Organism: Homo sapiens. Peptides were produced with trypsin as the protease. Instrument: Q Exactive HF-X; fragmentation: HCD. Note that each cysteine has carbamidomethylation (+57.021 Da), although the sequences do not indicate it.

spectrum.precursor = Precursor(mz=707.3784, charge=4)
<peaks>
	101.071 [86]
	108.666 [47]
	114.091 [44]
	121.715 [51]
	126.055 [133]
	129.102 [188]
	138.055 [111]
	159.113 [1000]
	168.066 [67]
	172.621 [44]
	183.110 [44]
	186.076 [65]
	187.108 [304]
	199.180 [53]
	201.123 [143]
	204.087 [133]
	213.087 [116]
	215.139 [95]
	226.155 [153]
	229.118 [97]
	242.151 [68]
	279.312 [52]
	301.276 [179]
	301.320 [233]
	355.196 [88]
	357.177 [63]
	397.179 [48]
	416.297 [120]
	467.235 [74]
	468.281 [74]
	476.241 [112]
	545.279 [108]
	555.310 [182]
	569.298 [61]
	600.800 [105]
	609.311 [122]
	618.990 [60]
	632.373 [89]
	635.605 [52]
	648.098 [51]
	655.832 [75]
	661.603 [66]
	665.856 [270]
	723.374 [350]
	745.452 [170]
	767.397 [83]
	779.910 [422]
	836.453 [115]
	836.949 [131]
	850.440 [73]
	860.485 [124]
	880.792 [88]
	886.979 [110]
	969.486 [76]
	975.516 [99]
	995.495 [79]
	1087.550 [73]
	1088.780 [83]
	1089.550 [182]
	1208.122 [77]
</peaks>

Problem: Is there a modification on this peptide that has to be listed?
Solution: Affirmative: deamidation on N18.

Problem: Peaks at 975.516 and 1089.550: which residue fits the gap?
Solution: A residue mass of 114.043, that of asparagine (N), matches the observed gap of 114.034.

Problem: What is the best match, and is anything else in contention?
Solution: SVPKEISPDTTLLDLQNN[Deamidated]DISELRK
Estimated confidence: 0.95

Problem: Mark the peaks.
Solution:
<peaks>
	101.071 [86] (imm(Q))
	108.666 [47] (?)
	114.091 [44] (?)
	121.715 [51] (?)
	126.055 [133] (?)
	129.102 [188] (y1-H2O)
	138.055 [111] (?)
	159.113 [1000] (a2)
	168.066 [67] (?)
	172.621 [44] (?)
	183.110 [44] (?)
	186.076 [65] (?)
	187.108 [304] (b2)
	199.180 [53] (?)
	201.123 [143] (internal-IS)
	204.087 [133] (?)
	213.087 [116] (internal-PD)
	215.139 [95] (internal-TL)
	226.155 [153] (internal-PK)
	229.118 [97] (internal-LD)
	242.151 [68] (internal-LQ)
	279.312 [52] (?)
	301.276 [179] (?)
	301.320 [233] (?)
	355.196 [88] (internal-PKE)
	357.177 [63] (internal-DLQ)
	397.179 [48] (?)
	416.297 [120] (y3)
	467.235 [74] (?)
	468.281 [74] (internal-PKEI)
	476.241 [112] (?)
	545.279 [108] (y9²⁺)
	555.310 [182] (?)
	569.298 [61] (b11-H2O²⁺)
	600.800 [105] (y10-NH3²⁺)
	609.311 [122] (y10²⁺)
	618.990 [60] (?)
	632.373 [89] (y5)
	635.605 [52] (?)
	648.098 [51] (?)
	655.832 [75] (?)
	661.603 [66] (?)
	665.856 [270] (y11²⁺)
	723.374 [350] (y12²⁺)
	745.452 [170] (y6)
	767.397 [83] (?)
	779.910 [422] (y13²⁺)
	836.453 [115] (y14²⁺)
	836.949 [131] (y14²⁺ iso1)
	850.440 [73] (?)
	860.485 [124] (y7)
	880.792 [88] (y23³⁺)
	886.979 [110] (y15²⁺)
	969.486 [76] (?)
	975.516 [99] (y8)
	995.495 [79] (?)
	1087.550 [73] (?)
	1088.780 [83] (?)
	1089.550 [182] (y9)
	1208.122 [77] (y21²⁺)
</peaks>

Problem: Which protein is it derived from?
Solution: Biglycan (BGN, P21810), residues 83 to 107.